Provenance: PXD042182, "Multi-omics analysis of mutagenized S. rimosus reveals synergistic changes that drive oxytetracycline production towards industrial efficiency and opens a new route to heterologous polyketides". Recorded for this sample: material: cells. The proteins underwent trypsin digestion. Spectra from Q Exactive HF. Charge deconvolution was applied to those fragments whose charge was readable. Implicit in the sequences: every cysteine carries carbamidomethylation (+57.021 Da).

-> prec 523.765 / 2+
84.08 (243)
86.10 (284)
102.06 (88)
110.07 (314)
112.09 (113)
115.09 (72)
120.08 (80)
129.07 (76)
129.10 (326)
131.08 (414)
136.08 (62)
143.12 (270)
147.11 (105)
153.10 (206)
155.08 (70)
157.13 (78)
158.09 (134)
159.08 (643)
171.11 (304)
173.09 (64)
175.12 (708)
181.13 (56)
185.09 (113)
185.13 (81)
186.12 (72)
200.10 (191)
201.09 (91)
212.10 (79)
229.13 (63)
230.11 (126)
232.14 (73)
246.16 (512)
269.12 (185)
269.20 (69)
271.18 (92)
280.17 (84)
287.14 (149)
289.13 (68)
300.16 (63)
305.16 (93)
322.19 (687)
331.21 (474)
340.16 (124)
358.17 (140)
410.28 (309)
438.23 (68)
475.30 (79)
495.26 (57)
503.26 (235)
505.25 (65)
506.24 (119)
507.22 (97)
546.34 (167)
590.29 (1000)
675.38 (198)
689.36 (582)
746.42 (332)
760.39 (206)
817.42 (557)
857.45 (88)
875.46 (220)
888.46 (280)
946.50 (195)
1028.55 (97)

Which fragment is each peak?
175.12 is y1; 232.14 is y2; 331.21 is y3; 503.26 is y5; 590.29 is y6; 689.36 is y7; 760.39 is y8; 817.42 is y9; 888.46 is y10; 159.08 is b2; 230.11 is b3; 287.14 is b4; 358.17 is b5; 158.09 is y1-NH3; 212.10 is b3-H2O; 269.12 is b4-H2O; 340.16 is b5-H2O; 131.08 is a2; 129.07 is int AG; 143.12 is int AV-CO; 171.11 is int AV; 200.10 is int AAG; 112.09 is imm(R-NH3)

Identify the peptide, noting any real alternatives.
  SAAGAVSGDVGR: 99%

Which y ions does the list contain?
y1, y2, y3, y5, y6, y7, y8, y9 and y10.

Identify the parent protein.
Dihydrolipoyllysine-residue acetyltransferase component of acetoin cleaving system (acoC, A0ABY3YYY2), residues 303 to 314.